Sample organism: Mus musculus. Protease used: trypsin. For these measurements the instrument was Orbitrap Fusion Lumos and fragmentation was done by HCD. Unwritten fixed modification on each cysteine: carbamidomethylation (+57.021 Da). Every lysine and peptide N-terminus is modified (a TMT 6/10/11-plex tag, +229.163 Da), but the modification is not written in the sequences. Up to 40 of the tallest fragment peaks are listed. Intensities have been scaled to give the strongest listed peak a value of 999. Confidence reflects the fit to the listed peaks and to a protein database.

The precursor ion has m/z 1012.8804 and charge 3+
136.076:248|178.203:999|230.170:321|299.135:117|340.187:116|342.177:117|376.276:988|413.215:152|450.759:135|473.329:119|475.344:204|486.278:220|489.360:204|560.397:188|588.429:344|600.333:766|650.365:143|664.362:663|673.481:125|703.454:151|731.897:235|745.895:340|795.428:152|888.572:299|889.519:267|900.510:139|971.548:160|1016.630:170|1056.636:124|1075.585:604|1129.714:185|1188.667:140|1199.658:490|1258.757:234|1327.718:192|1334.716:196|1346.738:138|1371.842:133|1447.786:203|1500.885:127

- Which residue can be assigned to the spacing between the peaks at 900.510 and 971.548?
  A gap of 71.038 fits alanine (A), residue mass 71.037.

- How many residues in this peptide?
  24 amino acid residues.

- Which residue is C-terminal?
  It is lysine (K).

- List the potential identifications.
  RAEISNAIDQYVTGTIGEGEDLVK
Certainty: very high

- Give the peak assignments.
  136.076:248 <imm(Y)>|178.203:999 <?>|230.170:321 <cleaved tag>|299.135:117 <?>|340.187:116 <?>|342.177:117 <?>|376.276:988 <y1>|413.215:152 <?>|450.759:135 <b6++>|473.329:119 <?>|475.344:204 <y2>|486.278:220 <b7++>|489.360:204 <?>|560.397:188 <?>|588.429:344 <y3>|600.333:766 <b9++>|650.365:143 <?>|664.362:663 <b10++>|673.481:125 <?>|703.454:151 <y4>|731.897:235 <?>|745.895:340 <b11++>|795.428:152 <b12++>|888.572:299 <?>|889.519:267 <y6>|900.510:139 <b6>|971.548:160 <b7>|1016.630:170 <?>|1056.636:124 <?>|1075.585:604 <y8>|1129.714:185 <?>|1188.667:140 <y9>|1199.658:490 <b9>|1258.757:234 <?>|1327.718:192 <b10>|1334.716:196 <?>|1346.738:138 <y11>|1371.842:133 <?>|1447.786:203 <y12>|1500.885:127 <?>